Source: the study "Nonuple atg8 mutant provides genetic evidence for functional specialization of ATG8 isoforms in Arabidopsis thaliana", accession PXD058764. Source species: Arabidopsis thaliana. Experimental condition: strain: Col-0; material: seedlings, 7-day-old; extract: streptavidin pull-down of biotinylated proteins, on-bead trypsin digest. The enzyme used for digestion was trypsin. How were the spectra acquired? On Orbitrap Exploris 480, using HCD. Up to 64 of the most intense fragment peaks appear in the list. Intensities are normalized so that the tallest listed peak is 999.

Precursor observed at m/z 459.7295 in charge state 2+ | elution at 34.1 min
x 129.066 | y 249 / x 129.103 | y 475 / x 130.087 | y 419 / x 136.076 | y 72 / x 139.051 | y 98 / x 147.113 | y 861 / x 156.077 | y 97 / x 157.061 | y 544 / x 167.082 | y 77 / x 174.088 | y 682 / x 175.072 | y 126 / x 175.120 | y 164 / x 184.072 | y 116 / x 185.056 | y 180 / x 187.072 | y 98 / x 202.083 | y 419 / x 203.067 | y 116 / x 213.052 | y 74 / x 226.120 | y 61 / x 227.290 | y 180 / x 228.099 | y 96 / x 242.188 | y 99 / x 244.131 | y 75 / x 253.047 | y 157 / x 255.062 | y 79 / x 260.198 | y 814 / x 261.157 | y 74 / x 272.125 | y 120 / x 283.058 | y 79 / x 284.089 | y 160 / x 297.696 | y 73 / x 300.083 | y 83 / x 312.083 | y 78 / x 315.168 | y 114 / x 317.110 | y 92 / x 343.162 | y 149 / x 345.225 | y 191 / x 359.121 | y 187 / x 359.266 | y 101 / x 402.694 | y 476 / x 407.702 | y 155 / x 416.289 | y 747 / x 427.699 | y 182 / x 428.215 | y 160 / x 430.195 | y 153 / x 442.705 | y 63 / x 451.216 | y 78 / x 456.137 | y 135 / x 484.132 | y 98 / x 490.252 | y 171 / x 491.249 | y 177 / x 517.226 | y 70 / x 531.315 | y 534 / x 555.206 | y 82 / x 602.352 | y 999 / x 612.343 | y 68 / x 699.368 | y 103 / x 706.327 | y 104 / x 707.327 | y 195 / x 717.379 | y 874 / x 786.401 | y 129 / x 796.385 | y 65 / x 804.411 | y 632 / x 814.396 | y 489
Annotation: 129.103 [y(1)-H2O] | 130.087 [y(1)-NH3] | 147.113 [y(1)] | 174.088 [a(2)] | 175.072 [internal SD-CO] | 184.072 [b(2)-H2O] | 185.056 [b(2)-NH3] | 187.072 [internal DA] | 202.083 [b(2)] | 203.067 [internal SD] | 242.188 [y(2)-H2O] | 260.198 [y(2)] | 272.125 [internal DGV] | 300.083 [b(3)-NH3] | 317.110 [b(3)] | 343.162 [internal ADGV] | 359.121 [internal DADG] | 359.266 [y(3)] | 416.289 [y(4)] | 451.216 [parent-NH3²⁺] | 531.315 [y(5)] | 602.352 [y(6)] | 699.368 [y(7)-H2O] | 717.379 [y(7)] | 786.401 [y(8)-H2O] | 804.411 [y(8)]
What it could be: {"NSDADGVLK": "99%"}
Formula: C37H63N11O16; Intensity explained: 62%; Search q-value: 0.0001; Order not fixed by the main ion series: none